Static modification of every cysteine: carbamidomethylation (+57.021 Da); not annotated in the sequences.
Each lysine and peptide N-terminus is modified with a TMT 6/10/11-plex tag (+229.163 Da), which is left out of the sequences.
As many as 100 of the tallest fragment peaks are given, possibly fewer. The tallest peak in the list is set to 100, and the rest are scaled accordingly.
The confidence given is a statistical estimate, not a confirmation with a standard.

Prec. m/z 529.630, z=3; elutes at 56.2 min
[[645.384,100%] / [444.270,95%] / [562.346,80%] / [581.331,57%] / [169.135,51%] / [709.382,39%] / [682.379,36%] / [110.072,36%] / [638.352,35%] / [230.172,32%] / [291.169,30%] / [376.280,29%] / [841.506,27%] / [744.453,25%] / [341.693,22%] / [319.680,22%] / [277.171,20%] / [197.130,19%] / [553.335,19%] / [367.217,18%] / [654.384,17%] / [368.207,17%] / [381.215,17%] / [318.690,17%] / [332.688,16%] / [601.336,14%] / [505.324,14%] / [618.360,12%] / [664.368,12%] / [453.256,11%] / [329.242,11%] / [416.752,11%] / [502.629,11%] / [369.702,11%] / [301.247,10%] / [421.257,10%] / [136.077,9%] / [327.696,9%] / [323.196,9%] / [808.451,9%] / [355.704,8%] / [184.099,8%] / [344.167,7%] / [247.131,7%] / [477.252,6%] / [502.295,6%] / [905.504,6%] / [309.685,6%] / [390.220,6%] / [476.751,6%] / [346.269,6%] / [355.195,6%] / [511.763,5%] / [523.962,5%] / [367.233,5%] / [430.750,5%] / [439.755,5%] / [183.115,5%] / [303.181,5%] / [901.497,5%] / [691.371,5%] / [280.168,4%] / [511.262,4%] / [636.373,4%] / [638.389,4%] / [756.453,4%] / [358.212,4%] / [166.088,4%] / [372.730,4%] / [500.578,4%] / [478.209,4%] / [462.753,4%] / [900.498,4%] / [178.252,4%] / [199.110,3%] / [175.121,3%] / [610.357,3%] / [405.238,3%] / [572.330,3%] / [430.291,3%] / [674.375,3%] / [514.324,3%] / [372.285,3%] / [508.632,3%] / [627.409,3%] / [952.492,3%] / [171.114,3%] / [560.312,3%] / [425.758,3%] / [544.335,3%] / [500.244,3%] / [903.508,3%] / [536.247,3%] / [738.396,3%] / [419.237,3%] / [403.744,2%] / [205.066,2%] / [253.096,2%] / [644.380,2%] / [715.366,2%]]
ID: VDHTPVM[Oxidation]GEK (confidence 99%)
Molecular formula: C63[13C]8H117N15[15N]2O21S
Calculated monoisotopic mass: 1585.8540 Da
Intensity explained: 69%
Bonds covered: 9 of 9
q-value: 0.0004
Protein's organism: Desulfitobacterium hafniense
Neutral mass: 1585.868 Da
Residues the ladder does not order: none
Annotated peaks: immonium H = 110.072, internal-PV-CO = 169.135, internal-TP-CO = 171.114, internal-PV = 197.130, internal-TP = 199.110, internal-M[Oxidation]G = 205.066, intact tag = 230.172, internal-DH = 253.096, b3²⁺ = 291.169, a1 = 301.247, y4-CH4SO²⁺ = 323.196, b1 = 329.242, b4-H2O²⁺ = 332.688, b4²⁺ = 341.693, internal-PVM[Oxidation] = 344.167, y4²⁺ = 355.195, y1 = 376.280, b5-H2O²⁺ = 381.215, b5²⁺ = 390.220, y6-CH4SO²⁺ = 421.257, b6-H2O²⁺ = 430.750, b6²⁺ = 439.755, b2 = 444.270, y6²⁺ = 453.256, y2 = 505.324, y3-H2O = 544.335, a3 = 553.335, y3 = 562.346, b3 = 581.331, y4-CH4SO = 645.384, a4 = 654.384, b4-H2O = 664.368, b4 = 682.379, y4-H2O = 691.371, y4 = 709.382, y5-CH4SO = 744.453, y5 = 808.451, y6-CH4SO = 841.506, y6 = 905.504

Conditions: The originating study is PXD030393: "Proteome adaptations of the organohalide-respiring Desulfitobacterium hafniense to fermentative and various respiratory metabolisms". Sample: Desulfitobacterium hafniense DCB-2. Sample details: strain: DCB-2; material: cells; extract: OFF-Gel peptide fraction; fraction: 04. Cleaved with trypsin. Instrument: Orbitrap Fusion Lumos (fragmentation by HCD).